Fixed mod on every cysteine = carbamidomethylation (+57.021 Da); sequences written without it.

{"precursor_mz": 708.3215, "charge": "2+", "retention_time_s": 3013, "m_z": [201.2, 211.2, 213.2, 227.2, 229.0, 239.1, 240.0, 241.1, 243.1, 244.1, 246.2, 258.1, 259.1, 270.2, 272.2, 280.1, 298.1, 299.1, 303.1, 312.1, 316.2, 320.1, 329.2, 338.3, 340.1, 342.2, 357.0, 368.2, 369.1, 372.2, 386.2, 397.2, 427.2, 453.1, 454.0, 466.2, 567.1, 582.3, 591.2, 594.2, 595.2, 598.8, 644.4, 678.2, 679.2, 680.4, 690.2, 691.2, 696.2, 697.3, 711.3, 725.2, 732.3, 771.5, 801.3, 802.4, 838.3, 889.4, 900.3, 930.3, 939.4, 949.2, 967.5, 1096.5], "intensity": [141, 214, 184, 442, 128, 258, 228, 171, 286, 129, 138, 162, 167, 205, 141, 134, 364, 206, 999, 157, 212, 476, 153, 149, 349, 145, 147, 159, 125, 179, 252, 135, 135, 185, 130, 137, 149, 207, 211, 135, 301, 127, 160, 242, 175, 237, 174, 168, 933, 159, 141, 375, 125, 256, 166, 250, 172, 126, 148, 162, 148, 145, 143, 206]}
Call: QQEPEILEEWD
Est. probability: 0.98
Not ruled out: none
Mods: none | Molecular formula: C62H90N14O24 | Monoisotopic mass: 1414.6252 Da | Intensity explained: 20% | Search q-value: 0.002 | Protein's organism: Bacillus subtilis | Specificity: one end was not made by the enzyme
Peak labels:
  320.1 y2
  725.2 b6
  595.2 b5-NH3
  239.1 b2-H2O
  386.2 b3
  1096.5 b9
  838.3 b7
  368.2 b3-H2O
  967.5 b8
  466.2 b4-NH3
  594.2 b5-H2O
  229.0 a2

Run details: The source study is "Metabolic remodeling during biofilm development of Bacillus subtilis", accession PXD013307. The sample analysed here came from Bacillus subtilis subsp. subtilis NCIB 3610 = ATCC 6051 = DSM 10. Protease used: trypsin. Fragmentation type: HCD. Low-resolution MS/MS; allow 0.5 m/z on fragment masses.